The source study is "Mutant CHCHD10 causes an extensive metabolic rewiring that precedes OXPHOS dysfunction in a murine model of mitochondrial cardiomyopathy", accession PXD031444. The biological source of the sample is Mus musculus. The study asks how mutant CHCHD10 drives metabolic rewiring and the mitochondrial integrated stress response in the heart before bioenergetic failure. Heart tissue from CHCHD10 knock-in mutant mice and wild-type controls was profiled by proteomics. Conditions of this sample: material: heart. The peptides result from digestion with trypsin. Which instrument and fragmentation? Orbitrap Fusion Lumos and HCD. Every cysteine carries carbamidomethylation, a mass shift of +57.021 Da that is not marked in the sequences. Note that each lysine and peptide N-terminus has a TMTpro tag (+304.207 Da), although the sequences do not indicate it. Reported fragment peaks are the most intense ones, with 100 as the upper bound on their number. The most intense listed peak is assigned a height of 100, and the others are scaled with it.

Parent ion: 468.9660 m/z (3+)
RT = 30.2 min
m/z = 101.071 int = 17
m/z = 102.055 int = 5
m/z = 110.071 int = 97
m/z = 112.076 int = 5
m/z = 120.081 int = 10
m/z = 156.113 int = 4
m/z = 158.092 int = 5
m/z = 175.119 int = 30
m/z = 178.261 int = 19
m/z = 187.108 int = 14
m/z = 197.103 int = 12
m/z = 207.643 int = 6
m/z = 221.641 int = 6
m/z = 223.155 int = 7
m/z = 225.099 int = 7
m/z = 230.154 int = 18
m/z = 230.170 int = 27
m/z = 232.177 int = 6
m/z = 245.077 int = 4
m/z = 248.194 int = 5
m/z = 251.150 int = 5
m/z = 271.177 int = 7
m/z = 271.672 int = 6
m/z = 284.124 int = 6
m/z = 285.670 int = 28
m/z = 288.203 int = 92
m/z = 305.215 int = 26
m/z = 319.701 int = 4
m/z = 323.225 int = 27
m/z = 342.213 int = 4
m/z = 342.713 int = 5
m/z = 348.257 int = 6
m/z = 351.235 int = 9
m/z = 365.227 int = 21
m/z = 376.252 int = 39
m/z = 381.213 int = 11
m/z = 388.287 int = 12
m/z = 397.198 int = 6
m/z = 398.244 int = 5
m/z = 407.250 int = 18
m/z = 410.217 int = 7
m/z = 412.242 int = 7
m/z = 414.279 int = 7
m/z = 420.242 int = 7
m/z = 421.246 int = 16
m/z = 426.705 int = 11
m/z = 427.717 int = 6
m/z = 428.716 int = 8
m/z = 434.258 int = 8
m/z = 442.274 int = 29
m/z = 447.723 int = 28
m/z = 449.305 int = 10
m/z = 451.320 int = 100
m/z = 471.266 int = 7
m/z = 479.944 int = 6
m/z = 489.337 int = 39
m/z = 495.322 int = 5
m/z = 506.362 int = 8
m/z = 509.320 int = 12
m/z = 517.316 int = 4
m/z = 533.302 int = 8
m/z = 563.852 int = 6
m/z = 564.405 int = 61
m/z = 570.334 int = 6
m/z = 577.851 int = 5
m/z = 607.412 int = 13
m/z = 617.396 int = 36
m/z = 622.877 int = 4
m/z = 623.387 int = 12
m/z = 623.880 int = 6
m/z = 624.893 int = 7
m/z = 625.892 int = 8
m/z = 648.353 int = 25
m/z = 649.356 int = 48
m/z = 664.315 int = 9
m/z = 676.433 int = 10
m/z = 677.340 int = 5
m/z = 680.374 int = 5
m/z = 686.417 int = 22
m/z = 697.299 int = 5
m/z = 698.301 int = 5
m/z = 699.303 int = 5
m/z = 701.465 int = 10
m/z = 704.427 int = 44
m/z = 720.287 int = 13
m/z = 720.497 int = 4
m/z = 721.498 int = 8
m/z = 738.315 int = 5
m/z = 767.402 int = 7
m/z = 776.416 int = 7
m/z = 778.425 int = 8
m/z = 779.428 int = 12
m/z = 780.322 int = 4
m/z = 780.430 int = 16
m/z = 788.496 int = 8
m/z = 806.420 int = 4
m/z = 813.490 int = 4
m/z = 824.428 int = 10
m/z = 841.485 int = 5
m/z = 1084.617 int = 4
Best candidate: ALQSHLK 99%
Mods: only the fixed ones | Chemical formula: C51[13C]14H111N13[15N]4O16 | Theoretical neutral mass: 1403.8746 Da | Precursor mass error: +1.1 ppm | Backbone bonds with an ion: 6 of 6 | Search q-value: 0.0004 | From protein: CLIP-associating protein 1 (Clasp1, Q80TV8) | Order taken from the database: none
Annotation:
immonium Q	101.071
immonium H	110.071
intact tag	305.215
a1	348.257
y3++	351.235
b1	376.252
b5-H2O++	412.242
b5++	421.246
y1	451.320
b2	489.337
y2	564.405
b3	617.396
a4	676.433
b4-H2O	686.417
y3	701.465
b4	704.427
y4	788.496
a5	813.490
b5	841.485